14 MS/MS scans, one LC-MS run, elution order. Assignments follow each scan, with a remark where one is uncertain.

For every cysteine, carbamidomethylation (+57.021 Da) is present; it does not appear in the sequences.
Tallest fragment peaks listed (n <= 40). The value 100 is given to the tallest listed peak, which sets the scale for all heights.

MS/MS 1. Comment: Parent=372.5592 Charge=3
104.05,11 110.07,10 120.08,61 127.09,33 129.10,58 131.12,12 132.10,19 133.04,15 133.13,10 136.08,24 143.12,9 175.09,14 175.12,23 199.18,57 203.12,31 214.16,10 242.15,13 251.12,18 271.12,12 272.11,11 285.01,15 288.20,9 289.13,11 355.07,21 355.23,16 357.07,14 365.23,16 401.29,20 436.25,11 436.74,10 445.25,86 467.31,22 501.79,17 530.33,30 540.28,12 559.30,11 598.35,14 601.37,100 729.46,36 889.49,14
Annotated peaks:
133.04 imm(C(cam))
175.12 y1
199.18 a2
288.20 y2
289.13 int CK
365.23 y6^2
401.29 y3
436.25 y7-H2O^2
436.74 y7-NH3^2
445.25 y7^2
501.79 y8^2
530.33 y4
601.37 y5
729.46 y6
889.49 y7
Interpretation: LICKAELIR
Match confidence: very strong
Modified residues: only the fixed ones; Elemental formula: C49H90N14O13S; Explained intensity: 49%

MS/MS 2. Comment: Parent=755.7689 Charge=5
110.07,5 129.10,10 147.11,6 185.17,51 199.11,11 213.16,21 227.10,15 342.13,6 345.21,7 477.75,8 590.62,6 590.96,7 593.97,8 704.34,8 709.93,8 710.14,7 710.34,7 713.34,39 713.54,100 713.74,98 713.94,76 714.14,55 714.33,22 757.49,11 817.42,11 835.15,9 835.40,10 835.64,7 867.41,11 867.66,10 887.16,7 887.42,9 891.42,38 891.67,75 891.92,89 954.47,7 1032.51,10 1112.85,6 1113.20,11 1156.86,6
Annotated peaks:
110.07 imm(H)
129.10 y1-H2O
147.11 y1
185.17 a2
213.16 b2
345.21 y3
477.75 y8^2
704.34 y6
817.42 y7
891.42 b16-NH3^2
1112.85 y29^3
Interpretation: VIPEDASESEEKLDQKEDGSKYETIHLTEEPTK
Match confidence: weak

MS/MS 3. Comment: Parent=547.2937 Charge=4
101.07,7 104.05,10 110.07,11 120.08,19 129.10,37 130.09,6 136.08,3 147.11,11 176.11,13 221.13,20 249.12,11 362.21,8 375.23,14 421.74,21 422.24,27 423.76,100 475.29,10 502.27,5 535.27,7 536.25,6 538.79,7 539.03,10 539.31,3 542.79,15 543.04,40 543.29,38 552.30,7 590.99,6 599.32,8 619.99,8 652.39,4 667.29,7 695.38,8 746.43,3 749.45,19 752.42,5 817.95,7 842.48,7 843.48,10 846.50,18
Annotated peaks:
101.07 a1
104.05 imm(M)
110.07 imm(H)
129.10 y1-H2O
130.09 y1-NH3
147.11 y1
362.21 y3
475.29 y4
535.27 b5-H2O
536.25 b5-NH3
542.79 precursor-H2O^4
543.04 precursor-NH3^4
543.29 y9-H2O^2
552.30 y9^2
590.99 y15^3
619.99 y16^3
667.29 b6-NH3
695.38 y12^2
Interpretation: QSLSHMLSAKLEEEKLSQK
Match confidence: strong
Modified residues: none; Elemental formula: C93H160N26O32S; Explained intensity: 42%

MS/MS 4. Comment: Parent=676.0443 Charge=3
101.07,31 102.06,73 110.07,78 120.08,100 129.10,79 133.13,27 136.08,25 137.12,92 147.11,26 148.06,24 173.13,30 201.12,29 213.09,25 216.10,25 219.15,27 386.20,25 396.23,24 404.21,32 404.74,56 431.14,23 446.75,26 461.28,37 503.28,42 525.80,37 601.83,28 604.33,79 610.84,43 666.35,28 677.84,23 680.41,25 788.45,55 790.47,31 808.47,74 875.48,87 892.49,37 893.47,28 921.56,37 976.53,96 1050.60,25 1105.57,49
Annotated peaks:
101.07 imm(Q)
102.06 imm(E)
110.07 imm(H)
129.10 y1-H2O
147.11 y1
173.13 int LS-CO
201.12 int LS
216.10 int SQ
386.20 y3-H2O
396.23 b7-NH3^2
404.21 y3
404.74 b7^2
461.28 b8^2
503.28 y4
525.80 b9^2
604.33 y5
610.84 b11-H2O^2
680.41 b6
788.45 y7
808.47 b7
875.48 y8
921.56 b8
976.53 y9
1050.60 b9
1105.57 y10
Interpretation: KLHTLSQIETSIATVQEK
Match confidence: very strong
Modified residues: none; Elemental formula: C88H152N24O30; Explained intensity: 69%

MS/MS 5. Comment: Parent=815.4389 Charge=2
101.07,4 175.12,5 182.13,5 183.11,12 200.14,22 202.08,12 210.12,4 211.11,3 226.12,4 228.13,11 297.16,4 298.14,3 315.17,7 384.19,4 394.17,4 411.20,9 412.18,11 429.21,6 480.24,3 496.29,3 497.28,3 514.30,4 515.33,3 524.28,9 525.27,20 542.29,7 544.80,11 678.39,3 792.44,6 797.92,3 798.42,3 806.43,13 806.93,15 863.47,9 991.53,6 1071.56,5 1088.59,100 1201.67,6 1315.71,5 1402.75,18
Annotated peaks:
101.07 a1
175.12 y1
200.14 a2
202.08 int SN
210.12 b2-H2O
211.11 b2-NH3
226.12 int PQ
228.13 b2
297.16 b3-H2O
298.14 b3-NH3
315.17 b3
411.20 b4-H2O
412.18 b4-NH3
429.21 b4
514.30 a5
515.33 y4
524.28 b5-H2O
525.27 b5-NH3
542.29 b5
544.80 y9^2
678.39 y5
792.44 y6
806.43 precursor-H2O^2
806.93 precursor-NH3^2
863.47 y7
991.53 y8
1071.56 y9-NH3
1088.59 y9
1201.67 y10
1315.71 y11
1402.75 y12
Interpretation: QVSNLPQANYNLLR
Match confidence: very strong
Modified residues: none; Elemental formula: C71H116N22O22; Explained intensity: 90%

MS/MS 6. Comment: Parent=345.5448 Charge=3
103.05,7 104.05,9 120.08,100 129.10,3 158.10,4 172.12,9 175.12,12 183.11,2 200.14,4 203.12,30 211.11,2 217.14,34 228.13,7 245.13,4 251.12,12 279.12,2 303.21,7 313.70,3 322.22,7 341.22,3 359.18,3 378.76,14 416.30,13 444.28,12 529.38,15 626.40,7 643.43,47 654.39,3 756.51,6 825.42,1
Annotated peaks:
104.05 imm(M)
120.08 imm(F)
175.12 y1
200.14 y3-NH3^2
217.14 int MI-CO
228.13 int IN
245.13 int MI
251.12 a2
279.12 b2
303.21 y2
313.70 y5-NH3^2
322.22 y5^2
341.22 int INL
359.18 int MIN
378.76 y6^2
416.30 y3
444.28 y7^2
529.38 y4
626.40 y5-NH3
643.43 y5
756.51 y6
Interpretation: FMINLLKR
Match confidence: very strong
Modified residues: none; Elemental formula: C48H83N13O10S; Explained intensity: 84%

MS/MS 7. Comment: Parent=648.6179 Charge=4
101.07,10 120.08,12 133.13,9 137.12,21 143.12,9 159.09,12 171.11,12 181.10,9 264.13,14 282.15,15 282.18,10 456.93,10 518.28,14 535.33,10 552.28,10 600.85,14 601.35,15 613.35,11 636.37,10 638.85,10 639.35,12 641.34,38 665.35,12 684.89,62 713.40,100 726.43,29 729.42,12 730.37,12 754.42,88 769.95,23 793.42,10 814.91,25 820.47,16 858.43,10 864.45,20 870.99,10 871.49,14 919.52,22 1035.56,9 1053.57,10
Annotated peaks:
143.12 int GL-CO
171.11 int GL
456.93 y13^3
518.28 b11-H2O^2
535.33 y10^2
600.85 y11^2
601.35 y11^2 M+1
613.35 y18^3
636.37 y12^2
641.34 b7
684.89 y13^2
713.40 y14^2
726.43 a8
754.42 b8
769.95 y15^2
820.47 y16^2
870.99 y17^2
871.49 y17^2 M+1
919.52 y18^2
1035.56 b11-H2O
1053.57 b11
Interpretation: RPASTAGLPTTLGPAMVTPGVATIRR
Match confidence: strong
Modified residues: none; Elemental formula: C112H195N35O33S; Explained intensity: 68%

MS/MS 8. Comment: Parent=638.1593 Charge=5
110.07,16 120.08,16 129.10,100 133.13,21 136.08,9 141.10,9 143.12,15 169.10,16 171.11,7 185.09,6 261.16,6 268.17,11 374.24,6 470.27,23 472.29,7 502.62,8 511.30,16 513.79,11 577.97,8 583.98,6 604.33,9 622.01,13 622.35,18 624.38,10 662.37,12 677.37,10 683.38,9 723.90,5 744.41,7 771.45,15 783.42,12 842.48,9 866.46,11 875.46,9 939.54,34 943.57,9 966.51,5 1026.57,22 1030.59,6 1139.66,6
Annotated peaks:
110.07 imm(H)
120.08 imm(F)
129.10 y1-H2O
141.10 b3-H2O^2
143.12 a2
169.10 int PA
171.11 b2
185.09 int PS
261.16 y2
268.17 int PAV
374.24 y3
470.27 y8^2
502.62 b15^3
511.30 y4
513.79 y9^2
622.01 b18^3
622.35 b18^3 M+1
624.38 y5
662.37 y12^2
683.38 b20^3
771.45 y6
842.48 y7
939.54 y8
1026.57 y9
1139.66 y10
Interpretation: AVKPAVLGTPHSLPHLMNPSISPAFLHLNK
Match confidence: strong
Modified residues: none; Elemental formula: C147H236N40O37S; Explained intensity: 76%

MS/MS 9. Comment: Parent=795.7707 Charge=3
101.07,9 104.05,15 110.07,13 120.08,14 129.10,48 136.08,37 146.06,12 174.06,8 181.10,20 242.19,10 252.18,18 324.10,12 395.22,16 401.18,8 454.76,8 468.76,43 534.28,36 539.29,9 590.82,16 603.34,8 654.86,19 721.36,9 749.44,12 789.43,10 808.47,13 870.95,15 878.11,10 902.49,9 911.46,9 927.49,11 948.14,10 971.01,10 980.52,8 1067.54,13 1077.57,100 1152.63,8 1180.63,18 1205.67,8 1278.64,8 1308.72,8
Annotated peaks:
104.05 imm(M)
110.07 imm(H)
120.08 imm(F)
136.08 imm(Y)
242.19 int LK
395.22 b7^2
468.76 b8^2
534.28 b9^2
539.29 y9^2
590.82 b10^2
603.34 y10^2
654.86 b11^2
789.43 b7
808.47 y6
980.52 y8
1067.54 b9
1077.57 y9
1152.63 a10
1180.63 b10
1205.67 y10
1308.72 b11
Interpretation: IGRPVHEFMLKPGDLLYFPR
Match confidence: strong
Modified residues: none; Elemental formula: C113H173N29O26S; Explained intensity: 63%

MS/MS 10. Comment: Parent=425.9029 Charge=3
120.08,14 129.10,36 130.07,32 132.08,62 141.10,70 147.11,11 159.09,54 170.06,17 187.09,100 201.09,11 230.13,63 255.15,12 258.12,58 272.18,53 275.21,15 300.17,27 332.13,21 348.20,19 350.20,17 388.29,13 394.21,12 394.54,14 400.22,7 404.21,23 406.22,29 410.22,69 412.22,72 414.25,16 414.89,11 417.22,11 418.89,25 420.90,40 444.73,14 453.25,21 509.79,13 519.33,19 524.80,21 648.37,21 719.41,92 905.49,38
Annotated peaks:
129.10 y1-H2O
147.11 y1
159.09 imm(W)
230.13 a2
258.12 b2
275.21 y2
332.13 int AEM
388.29 y3
444.73 y7-NH3^2
453.25 y7^2
509.79 y8^2
519.33 y4
648.37 y5
719.41 y6
905.49 y7
Interpretation: AWLWAEMLKK
Match confidence: very strong
Modified residues: none; Elemental formula: C62H94N14O13S; Explained intensity: 38%

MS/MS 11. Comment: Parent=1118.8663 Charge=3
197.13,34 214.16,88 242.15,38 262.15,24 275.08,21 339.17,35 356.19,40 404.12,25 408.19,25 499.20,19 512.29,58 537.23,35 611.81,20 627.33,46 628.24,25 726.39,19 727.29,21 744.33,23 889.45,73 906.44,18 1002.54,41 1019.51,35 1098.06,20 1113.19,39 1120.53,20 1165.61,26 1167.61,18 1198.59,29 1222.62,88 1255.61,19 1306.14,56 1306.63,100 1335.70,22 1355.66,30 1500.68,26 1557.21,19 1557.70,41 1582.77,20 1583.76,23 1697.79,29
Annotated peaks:
214.16 a2
242.15 b2
262.15 y2
275.08 int NC
339.17 b3-NH3
356.19 b3
404.12 int NCE
499.20 b4-NH3
512.29 y4
611.81 y10^2
627.33 y5
628.24 b5-NH3
726.39 y6
744.33 b6
889.45 y7
1002.54 y8
1019.51 y17^2
1113.19 precursor-NH3^3
1165.61 y9
1222.62 y10
1255.61 y22^2
1306.14 y23^2
1306.63 y23^2 M+1
1335.70 y11
1355.66 y24^2
1557.21 y27^2
1557.70 y27^2 M+1
1582.77 y13
1583.76 y13 M+1
1697.79 y14
Interpretation: QINCEVTDNSGVVQLDCSIGYIYVDHLSR
Match confidence: very strong
Modified residues: only the fixed ones; Elemental formula: C142H224N40O50S2; Explained intensity: 82%

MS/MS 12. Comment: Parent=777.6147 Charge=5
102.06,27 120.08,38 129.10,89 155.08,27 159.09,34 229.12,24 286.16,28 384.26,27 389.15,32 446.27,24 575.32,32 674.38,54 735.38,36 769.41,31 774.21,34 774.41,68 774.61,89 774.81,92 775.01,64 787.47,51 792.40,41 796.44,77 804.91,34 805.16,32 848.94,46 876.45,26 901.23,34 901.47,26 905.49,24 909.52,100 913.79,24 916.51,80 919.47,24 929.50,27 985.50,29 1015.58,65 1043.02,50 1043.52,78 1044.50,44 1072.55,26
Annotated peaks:
102.06 imm(E)
120.08 imm(F)
129.10 y1-H2O
159.09 imm(W)
384.26 b3
446.27 y4
575.32 y5
674.38 y6
774.21 precursor-NH3^5
774.41 precursor-NH3^5 M+1
774.61 precursor-NH3^5 M+2
774.81 precursor-NH3^5 M+3
787.47 y7
916.51 y8
919.47 b25^3
1015.58 y9
1072.55 y30^3
Interpretation: [Carbamyl]-KLVWVPSDKSGFEPASLKEEVGEEAIVELVENGKK
Match confidence: strong
Modified residues: carbamylation on the N-terminus; Elemental formula: C174H279N43O57; Explained intensity: 48%

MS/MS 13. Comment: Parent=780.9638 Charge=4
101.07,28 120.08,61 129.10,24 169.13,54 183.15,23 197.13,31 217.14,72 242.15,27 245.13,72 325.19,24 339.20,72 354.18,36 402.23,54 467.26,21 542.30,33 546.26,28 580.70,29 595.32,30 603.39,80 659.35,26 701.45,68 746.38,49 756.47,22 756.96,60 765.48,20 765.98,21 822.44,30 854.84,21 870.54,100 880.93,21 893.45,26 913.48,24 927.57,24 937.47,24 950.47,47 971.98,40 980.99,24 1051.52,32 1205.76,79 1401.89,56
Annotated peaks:
101.07 imm(Q)
129.10 y1-H2O
169.13 int PV-CO
197.13 int PV
217.14 a2
242.15 int QI
245.13 b2
325.19 int LNP
339.20 int PLQ
354.18 int PQQ
402.23 y4
467.26 int PQQI
542.30 b5-H2O
580.70 y17^3
595.32 int PQQIQ
603.39 y12^2
701.45 y14^2
756.47 y15-H2O^2
756.96 y15-NH3^2
765.48 y15^2
765.98 y15^2 M+1
870.54 y17^2
913.48 b8
927.57 y18^2
1205.76 y12
1401.89 y14
Interpretation: IMLTTPQQIQLNPLQPVPVVKPAVLPGTK
Match confidence: strong
Modified residues: none; Elemental formula: C144H246N36O38S; Explained intensity: 72%

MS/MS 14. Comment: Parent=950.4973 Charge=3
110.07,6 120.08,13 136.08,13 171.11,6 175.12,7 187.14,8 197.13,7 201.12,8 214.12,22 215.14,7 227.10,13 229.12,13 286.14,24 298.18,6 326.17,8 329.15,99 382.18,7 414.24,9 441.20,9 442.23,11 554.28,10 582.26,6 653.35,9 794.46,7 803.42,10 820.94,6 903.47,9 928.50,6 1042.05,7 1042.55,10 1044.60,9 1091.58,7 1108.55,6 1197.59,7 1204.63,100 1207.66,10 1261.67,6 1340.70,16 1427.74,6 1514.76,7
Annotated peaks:
110.07 imm(H)
136.08 imm(Y)
175.12 y1
201.12 int LD-CO
214.12 b2
227.10 int PE
229.12 int LD
326.17 int DIP
329.15 b3
414.24 a4
441.20 int PEVD
442.23 b4
554.28 int PEVDL
653.35 int PEVDLV
903.47 y7
1042.05 y18^2
1042.55 y18^2 M+1
1091.58 y19^2
1204.63 y21^2
1207.66 b11
1340.70 y11
1427.74 y12
1514.76 y13
Interpretation: [Carbamyl]-GLDIPEVDLVIQSSPPKDVESYIHR
Match confidence: strong
Modified residues: carbamylation on the N-terminus; Elemental formula: C126H201N33O42; Explained intensity: 74%

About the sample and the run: Sample: Homo sapiens. Sample details: extract: whole proteome; method: triplex SILAC (light/medium/heavy), basic reversed-phase fractionation, Q Exactive; silac mix: light DMSO, medium lenalidomide 1 uM, heavy lenalidomide 10 uM; fraction: 10. The digesting enzyme was trypsin. Fragmentation was done with HCD.